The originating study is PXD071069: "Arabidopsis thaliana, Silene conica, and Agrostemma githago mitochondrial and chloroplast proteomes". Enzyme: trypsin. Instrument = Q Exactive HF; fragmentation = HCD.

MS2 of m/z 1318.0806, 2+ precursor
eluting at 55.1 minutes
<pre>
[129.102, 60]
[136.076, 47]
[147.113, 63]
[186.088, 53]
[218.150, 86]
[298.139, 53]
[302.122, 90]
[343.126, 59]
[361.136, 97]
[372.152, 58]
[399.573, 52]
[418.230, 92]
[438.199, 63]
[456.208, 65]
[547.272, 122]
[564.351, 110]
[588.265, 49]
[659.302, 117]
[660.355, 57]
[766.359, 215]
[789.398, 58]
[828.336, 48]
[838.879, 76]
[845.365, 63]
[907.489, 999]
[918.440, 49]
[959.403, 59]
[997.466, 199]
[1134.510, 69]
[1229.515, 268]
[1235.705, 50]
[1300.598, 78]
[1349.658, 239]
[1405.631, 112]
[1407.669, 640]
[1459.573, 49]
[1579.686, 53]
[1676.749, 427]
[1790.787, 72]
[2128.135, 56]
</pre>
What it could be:
- SADSINADANPSSSPSSEEEIEAEAK (prob. 0.99)
Modified residues: none
Chemical formula: C105H167N29O50
Intensity explained: 40%
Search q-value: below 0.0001
From protein: Ferredoxin-thioredoxin reductase subunit A1, chloroplastic (FTRA1, Q9FHL4)
Order not fixed by the main ion series: S1-S4, I5-N6, D8-A9, S14-S16, S17-E18, A23-E24
Identified fragments: y_1 +K = 147.113 | y_2 +A = 218.150 | y_4 +AE = 418.230 | y_5 +E = 547.272 | y_6 +I = 660.355 | y_7 +E = 789.398 | y_8 +E = 918.440 | y_10 +SE = 1134.510 | y_13 +SPS = 1405.631 | y_15 +SS = 1579.686 | y_16 +P = 1676.749 | y_16 2+ = 838.879 | y_17 +N = 1790.787 | b_4 = 361.136 | b_6 +IN = 588.265 | b_7 +A = 659.302 | b_9 +DA = 845.365 | b_10 +N = 959.403 | y_1-H2O = 129.102 | y_12-H2O = 1300.598 | b_4-H2O = 343.126 | b_5-H2O = 456.208 | b_9-NH3 = 828.336 | internal-NADA = 372.152